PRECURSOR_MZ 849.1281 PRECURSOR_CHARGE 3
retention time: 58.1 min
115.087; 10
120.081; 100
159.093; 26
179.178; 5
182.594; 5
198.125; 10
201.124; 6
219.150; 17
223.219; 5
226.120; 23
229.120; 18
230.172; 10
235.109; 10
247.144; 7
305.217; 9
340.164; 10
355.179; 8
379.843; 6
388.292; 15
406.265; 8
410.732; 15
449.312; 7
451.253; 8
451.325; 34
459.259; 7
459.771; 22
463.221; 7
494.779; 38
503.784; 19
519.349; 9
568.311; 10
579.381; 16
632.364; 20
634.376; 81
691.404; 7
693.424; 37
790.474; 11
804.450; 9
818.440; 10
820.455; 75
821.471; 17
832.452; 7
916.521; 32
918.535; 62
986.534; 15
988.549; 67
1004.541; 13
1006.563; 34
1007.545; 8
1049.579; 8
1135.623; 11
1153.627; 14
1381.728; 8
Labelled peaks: 451.325 y1 | 579.381 y2 | 693.424 y3 | 918.535 y5 | 459.771 y5++ | 406.265 b1 | 519.349 b2 | 634.376 b3 | 820.455 b4 | 1006.563 b6 | 1153.627 b7 | 1381.728 b9 | 804.450 y4-NH3 | 451.253 y5-NH3++ | 988.549 b6-H2O | 1135.623 b7-H2O | 198.125 int. PQ-CO | 201.124 int. ID-CO | 219.150 int. FV-CO | 226.120 int. PQ | 229.120 int. ID | 235.109 int. SF | 247.144 int. FV | 340.164 int. PQN | 463.221 int. SFVE | 120.081 imm(F) | 159.093 imm(W) | 305.217 tag ion
Candidate sequences:
1. [+304.2071]-TIDWVSFVEVM[+15.9949]PQNQK[+304.2071] [99%]
Chemical formula: C103[13C]14H183N23[15N]4O33S
Matched intensity: 71%
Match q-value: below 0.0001
From protein: ATP synthase peripheral stalk subunit d, mitochondrial (Atp5pd, Q9DCX2)
Position in protein: 10-25
Taxon: Mus musculus
Precursor neutral mass: 2544.362 Da
Residues whose order the peaks leave open: V5-S6, V8-E9, V10-M11, P12-Q13

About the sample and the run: Source organism: Mus musculus. Chronic restraint stress was used to model depression in mice, and proteins of the medial prefrontal cortex were compared between stressed and control mice by TMT-labelled quantitative proteomics. Differential proteins were analysed for functional enrichment, pointing to synaptic function, autophagy and Wnt2b/beta-catenin signalling. Sample details: material: medial prefrontal cortex. Enzyme: trypsin. MS instrument: Orbitrap Fusion Lumos.